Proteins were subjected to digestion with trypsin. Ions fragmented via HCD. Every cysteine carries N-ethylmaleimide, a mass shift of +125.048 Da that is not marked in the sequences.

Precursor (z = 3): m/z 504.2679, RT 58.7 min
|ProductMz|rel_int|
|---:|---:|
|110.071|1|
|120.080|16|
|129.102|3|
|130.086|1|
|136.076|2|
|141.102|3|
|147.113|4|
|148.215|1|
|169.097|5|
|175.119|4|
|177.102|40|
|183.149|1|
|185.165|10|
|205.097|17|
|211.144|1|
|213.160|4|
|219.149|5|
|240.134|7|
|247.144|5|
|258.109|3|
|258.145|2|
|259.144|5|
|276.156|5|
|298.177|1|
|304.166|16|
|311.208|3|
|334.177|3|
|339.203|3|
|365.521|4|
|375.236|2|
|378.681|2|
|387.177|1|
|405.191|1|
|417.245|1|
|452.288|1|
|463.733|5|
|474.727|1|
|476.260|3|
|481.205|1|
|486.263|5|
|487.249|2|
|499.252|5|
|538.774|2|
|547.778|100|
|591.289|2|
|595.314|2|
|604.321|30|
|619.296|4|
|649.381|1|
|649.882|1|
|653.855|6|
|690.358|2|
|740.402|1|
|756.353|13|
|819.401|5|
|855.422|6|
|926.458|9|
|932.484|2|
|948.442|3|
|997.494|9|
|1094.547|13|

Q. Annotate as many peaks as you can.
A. immonium H = 110.071; immonium F = 120.080; y1-H2O = 129.102; y1-NH3 = 130.086; internal PA-CO = 141.102; y1 = 147.113; internal PA = 169.097; a2 = 177.102; internal LP-CO = 183.149; internal VL-CO = 185.165; b2 = 205.097; internal LP = 211.144; internal VL = 213.160; internal FV-CO = 219.149; internal PAA = 240.134; internal FV = 247.144; y2-H2O = 258.145; y2 = 276.156; b3 = 304.166; internal PAAV = 339.203; y6++ = 378.681; y8++ = 463.733; internal PAAVH = 476.260; internal HDVE = 481.205; y9++ = 499.252; y10-H2O++ = 538.774; y10++ = 547.778; internal PAAVHD = 591.289; y11-H2O++ = 595.314; y11++ = 604.321; y5 = 619.296; y12++ = 653.855; y6 = 756.353; y7 = 855.422; y8 = 926.458; y9 = 997.494; y10 = 1094.547

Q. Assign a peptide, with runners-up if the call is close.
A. GFVLPAAVHDVEEK
Probability: 99%

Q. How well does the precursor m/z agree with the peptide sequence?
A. Calculation gives m/z 504.2682, hence an error of -0.6 ppm.

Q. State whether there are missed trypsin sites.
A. No, none.